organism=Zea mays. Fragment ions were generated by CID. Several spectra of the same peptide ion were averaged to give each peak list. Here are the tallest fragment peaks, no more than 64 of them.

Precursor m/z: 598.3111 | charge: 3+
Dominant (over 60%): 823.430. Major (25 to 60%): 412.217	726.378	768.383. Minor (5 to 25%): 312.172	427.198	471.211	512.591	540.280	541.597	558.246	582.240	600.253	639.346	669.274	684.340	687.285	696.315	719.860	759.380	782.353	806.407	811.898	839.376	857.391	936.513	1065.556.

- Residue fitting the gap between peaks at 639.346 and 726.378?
  The spacing comes out at 87.032. That corresponds to serine (S), residue mass 87.032.

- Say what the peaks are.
  312.17 → y2
427.20 → y3
540.28 → y4
639.35 → y5
726.38 → y6
823.43 → y7
412.22 → y7++
936.51 → y8
1065.56 → y9
684.34 → y12++
719.86 → y13++
768.38 → y14++
512.59 → y14+++
811.90 → y15++
541.60 → y15+++
857.39 → b9
806.41 → y7-NH3
759.38 → y14-H2O++
839.38 → b9-H2O
471.21 → int PASNT
600.25 → int PASNTE

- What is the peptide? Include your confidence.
  1. GLSPASNTELPSVIDHR: 99%